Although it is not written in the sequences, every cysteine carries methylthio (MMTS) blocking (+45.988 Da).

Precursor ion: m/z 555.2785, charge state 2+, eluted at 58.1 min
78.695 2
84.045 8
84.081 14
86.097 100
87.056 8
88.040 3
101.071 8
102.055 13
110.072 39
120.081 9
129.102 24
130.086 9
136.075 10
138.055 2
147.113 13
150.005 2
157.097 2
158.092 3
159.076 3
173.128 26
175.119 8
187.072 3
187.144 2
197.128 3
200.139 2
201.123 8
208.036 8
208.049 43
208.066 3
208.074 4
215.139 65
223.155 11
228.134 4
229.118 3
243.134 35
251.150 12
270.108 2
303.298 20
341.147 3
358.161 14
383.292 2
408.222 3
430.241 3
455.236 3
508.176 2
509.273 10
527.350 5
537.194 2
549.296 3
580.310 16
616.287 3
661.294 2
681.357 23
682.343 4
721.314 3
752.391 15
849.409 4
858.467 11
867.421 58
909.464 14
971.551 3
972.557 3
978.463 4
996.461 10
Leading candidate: LEN[+0.9840]ATATNFK (99%)
Modified residues: deamidation on N3
Chemical formula: C48H76N12O18
Error: +2.2 ppm
Cleavages seen: 8 of 9
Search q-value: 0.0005
Protein: Testis-expressed protein 10 (Tex10, Q3URQ0)
Protein positions: 25-34
Fragment ions: 84.05 is imm(E-H2O), 84.08 is imm(K-NH3), 86.10 is imm(L/I), 87.06 is imm(N), 102.06 is imm(E), 120.08 is imm(F), 129.10 is y1-H2O+, 130.09 is y1-NH3+, 147.11 is y1+, 159.08 is int(N[+0.9840]A-CO), 187.07 is int(N[+0.9840]A), 215.14 is a2+, 243.13 is b2+, 358.16 is b3+, 408.22 is y3+, 509.27 is y4+, 580.31 is y5+, 681.36 is y6+, 752.39 is y7+, 849.41 is y8-H2O+, 867.42 is y8+, 996.46 is y9+

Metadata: Taxon: Mus musculus. Experimental condition: strain: TSGFP trophoblast stem cell line; material: trophoblast stem cells; genotype: Tbl1x-3xFlag overexpression; treatment: PD0325901; dose: 3 µM; extract: anti-FLAG co-immunoprecipitation of nuclear extract, on-bead digest; method: Q Exactive HF. The enzyme used for digestion was trypsin. Frag. method: HCD.